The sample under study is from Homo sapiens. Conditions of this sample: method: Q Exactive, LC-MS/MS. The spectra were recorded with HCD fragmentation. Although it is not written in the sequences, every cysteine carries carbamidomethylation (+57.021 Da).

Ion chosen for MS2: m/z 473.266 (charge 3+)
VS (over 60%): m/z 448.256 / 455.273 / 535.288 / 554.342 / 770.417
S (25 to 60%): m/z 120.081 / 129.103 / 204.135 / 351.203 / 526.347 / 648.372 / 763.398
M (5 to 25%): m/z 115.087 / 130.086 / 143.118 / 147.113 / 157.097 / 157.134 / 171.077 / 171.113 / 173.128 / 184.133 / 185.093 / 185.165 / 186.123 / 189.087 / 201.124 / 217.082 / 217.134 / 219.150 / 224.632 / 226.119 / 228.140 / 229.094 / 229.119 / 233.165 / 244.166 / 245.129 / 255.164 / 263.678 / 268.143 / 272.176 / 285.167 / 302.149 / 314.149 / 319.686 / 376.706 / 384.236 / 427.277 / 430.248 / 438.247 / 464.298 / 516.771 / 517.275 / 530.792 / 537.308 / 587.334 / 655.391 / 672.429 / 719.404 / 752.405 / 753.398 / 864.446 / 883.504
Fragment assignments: 147.113 [y1 +K], 204.135 [y2 +G], 351.203 [y3 +F], 448.256 [y4 +P], 224.632 [y4^2], 535.288 [y5 +S], 648.372 [y6 +L], 763.398 [y7 +D], 864.446 [y8 +T], 285.167 [b2 +QR], 384.236 [b3 +V], 455.273 [b4 +A], 228.140 [b4^2], 554.342 [b5 +V], 655.391 [b6 +T], 770.417 [b7 +D], 883.504 [b8 +L], 129.103 [y1-H2O], 130.086 [y1-NH3], 186.123 [y2-H2O], 430.248 [y4-H2O], 517.275 [y5-H2O], 438.247 [b4-NH3], 319.686 [b6-NH3^2], 752.405 [b7-H2O], 376.706 [b7-H2O^2], 427.277 [a4], 526.347 [a5], 143.118 [VA-CO internal], 157.097 [SP-CO internal], 171.113 [VA internal], 173.128 [VT-CO internal], 185.093 [SP internal], 189.087 [TD-CO internal], 201.124 [VT internal], 217.082 [TD internal], 217.134 [PF-CO internal], 229.119 [DL internal], 245.129 [PF internal], 302.149 [PFG internal], 120.081 [imm. F]
Top candidate: QRVAVTDLSPFGK
Estimated confidence: high
Next best: none
Mods: none | Chemical formula: C63H104N18O19 | Share of listed intensity explained: 83% | Bonds covered: 11 of 12 | Protein: Dimethylglycine dehydrogenase, mitochondrial (DMGDH, Q9UI17) | Position in protein: 527-539